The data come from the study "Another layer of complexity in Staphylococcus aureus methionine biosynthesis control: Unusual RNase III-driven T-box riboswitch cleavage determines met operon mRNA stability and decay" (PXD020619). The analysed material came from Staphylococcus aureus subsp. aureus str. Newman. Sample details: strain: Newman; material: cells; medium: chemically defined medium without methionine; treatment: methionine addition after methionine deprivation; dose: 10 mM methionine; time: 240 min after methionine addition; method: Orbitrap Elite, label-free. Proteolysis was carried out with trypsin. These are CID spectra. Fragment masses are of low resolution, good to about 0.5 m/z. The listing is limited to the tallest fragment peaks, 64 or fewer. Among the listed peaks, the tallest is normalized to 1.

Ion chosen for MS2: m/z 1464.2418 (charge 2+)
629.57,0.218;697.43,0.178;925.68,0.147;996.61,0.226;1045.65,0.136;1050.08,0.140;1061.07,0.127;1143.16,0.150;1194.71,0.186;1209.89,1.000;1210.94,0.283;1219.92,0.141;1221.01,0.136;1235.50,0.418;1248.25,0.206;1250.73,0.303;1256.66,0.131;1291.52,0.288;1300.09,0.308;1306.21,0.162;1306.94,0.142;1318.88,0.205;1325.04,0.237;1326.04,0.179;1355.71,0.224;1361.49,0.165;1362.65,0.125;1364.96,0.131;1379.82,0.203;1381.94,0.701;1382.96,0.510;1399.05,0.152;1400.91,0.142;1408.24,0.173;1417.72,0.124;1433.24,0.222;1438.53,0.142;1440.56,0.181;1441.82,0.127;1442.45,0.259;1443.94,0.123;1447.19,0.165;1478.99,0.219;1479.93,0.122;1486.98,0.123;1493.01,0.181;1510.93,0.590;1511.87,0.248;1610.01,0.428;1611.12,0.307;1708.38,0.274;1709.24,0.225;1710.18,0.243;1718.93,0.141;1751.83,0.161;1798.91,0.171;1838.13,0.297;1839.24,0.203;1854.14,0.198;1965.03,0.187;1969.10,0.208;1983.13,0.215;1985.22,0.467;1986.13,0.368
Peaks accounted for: 1209.89 -> y_11 | 1381.94 -> y_13 | 1510.93 -> y_14 | 1382.96 -> y_13 isotope | 1985.22 -> y_18 | 1610.01 -> y_15 | 1235.50 -> y_23++ | 1986.13 -> y_18 isotope | 1300.09 -> y_24++ | 1611.12 -> y_15 isotope | 1838.13 -> y_17 | 1210.94 -> y_11 isotope | 1511.87 -> y_14 isotope | 996.61 -> y_9 | 629.57 -> y_5 | 1318.88 -> b_12 | 1839.24 -> y_17 isotope | 697.43 -> b_7-H2O | 1399.05 -> b_26++ | 925.68 -> b_9-H2O | 1400.91 -> b_13-NH3 | 1718.93 -> b_16 | 1417.72 -> b_13
Best hit: SLEEGQAVEFEVVEGDRGPQAANVVK(cam)L - good, 85% / anything else - speculative, 15%
Chemical formula: C126H203N35O45
Error: +0.6 ppm
Cleavages seen: 11 of 26
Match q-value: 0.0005
Source protein: Cold shock protein CspA (cspA, Q7A2R8)
Stretches of unproven order: S1-E3, G5-E9, E11-V12, G15-D16, R17-G18, P19-A22, N23-K26